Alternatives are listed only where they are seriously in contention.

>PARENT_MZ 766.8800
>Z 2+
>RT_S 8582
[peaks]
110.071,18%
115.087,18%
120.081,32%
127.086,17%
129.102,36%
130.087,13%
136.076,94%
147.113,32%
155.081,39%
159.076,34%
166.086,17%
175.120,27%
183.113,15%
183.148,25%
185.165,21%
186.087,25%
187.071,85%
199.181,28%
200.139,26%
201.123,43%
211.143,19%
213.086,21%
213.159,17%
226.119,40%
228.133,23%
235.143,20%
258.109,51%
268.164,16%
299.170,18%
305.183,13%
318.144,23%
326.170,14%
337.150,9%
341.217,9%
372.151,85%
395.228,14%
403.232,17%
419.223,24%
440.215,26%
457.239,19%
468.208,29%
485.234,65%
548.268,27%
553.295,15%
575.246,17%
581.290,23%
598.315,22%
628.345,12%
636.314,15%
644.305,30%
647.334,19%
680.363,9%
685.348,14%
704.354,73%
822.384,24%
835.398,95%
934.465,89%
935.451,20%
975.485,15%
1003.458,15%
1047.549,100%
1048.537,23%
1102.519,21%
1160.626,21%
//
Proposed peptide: DAANILVMGVENSAK picked at isotope +1
Assignment confidence: 0.90
Modifications: none | Formula: C64H110N18O23S | Calculated monoisotopic mass: 1530.7712 Da | Explained intensity: 60% | Source protein: Required for meiotic nuclear division protein 1 homolog (RMND1, Q9NWS8) | Residues: 205-219 | Precursor neutral mass: 1531.745 Da (M+1 peak)
Annotation: 147.113 is y1, 305.183 is y3, 419.223 is y4, 548.268 is y5, 647.334 is y6, 704.354 is y7, 835.398 is y8, 934.465 is y9, 1047.549 is y10, 1160.626 is y11, 187.071 is b2, 258.109 is b3, 372.151 is b4, 485.234 is b5, 598.315 is b6, 129.102 is y1-H2O, 130.087 is y1-NH3, 200.139 is y2-H2O, 201.123 is y2-NH3, 468.208 is b5-NH3, 581.290 is b6-NH3, 680.363 is b7-NH3, 159.076 is a2, 457.239 is a5, 185.165 is internal LV-CO, 186.087 is internal AN, 213.159 is internal LV, 228.133 is internal NI, 299.170 is internal ANI, 341.217 is internal NIL

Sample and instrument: The sample was prepared from Homo sapiens. Conditions of this sample: material: colorectal tissue, microdissected cells (FFPE); clinical group: adenoma. The sample was digested using trypsin. Ion dissociation was performed by HCD.